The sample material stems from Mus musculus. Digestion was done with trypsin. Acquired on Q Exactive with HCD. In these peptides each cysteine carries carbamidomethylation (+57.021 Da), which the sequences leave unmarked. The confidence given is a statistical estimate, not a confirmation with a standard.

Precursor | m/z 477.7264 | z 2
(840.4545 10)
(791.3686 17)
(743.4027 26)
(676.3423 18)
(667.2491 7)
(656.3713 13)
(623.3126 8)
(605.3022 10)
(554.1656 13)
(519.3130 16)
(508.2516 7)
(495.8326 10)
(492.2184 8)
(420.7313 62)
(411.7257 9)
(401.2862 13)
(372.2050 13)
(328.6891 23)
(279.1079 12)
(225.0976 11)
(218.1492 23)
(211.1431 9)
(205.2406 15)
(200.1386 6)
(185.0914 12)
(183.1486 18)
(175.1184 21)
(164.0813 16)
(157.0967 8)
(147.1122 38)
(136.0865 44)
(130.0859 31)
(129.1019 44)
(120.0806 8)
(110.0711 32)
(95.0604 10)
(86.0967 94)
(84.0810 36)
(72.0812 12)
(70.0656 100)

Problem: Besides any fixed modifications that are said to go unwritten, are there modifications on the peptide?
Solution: Yes, the following: an acetaldehyde adduct on the N-terminus.

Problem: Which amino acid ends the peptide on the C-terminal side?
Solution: That is arginine (R).

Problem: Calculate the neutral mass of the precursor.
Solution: That works out to 953.438 Da: (m/z − 1.00728) × 2.

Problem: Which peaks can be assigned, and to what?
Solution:
  175.1184 y(1) +R
  401.2862 y(3) +LL
  676.3423 y(5) +CD
  791.3686 y(6) +D
  164.0813 b(1) +(+26)-H
  279.1079 b(2) +D
  554.1656 b(4) +CD
  667.2491 b(5) +L
  136.0865 a(1)
  86.0967 immonium L/I
  110.0711 immonium H

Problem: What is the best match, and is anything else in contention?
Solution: {"(+26)-HDCDLLR": 0.85}

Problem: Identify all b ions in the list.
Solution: b1, b2, b4 and b5.

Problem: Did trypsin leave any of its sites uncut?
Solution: Zero missed sites.

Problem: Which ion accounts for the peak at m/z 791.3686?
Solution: m/z 791.3686 is assigned as y(6), that is, the last 6 residues (DCDLLR), charge 1+.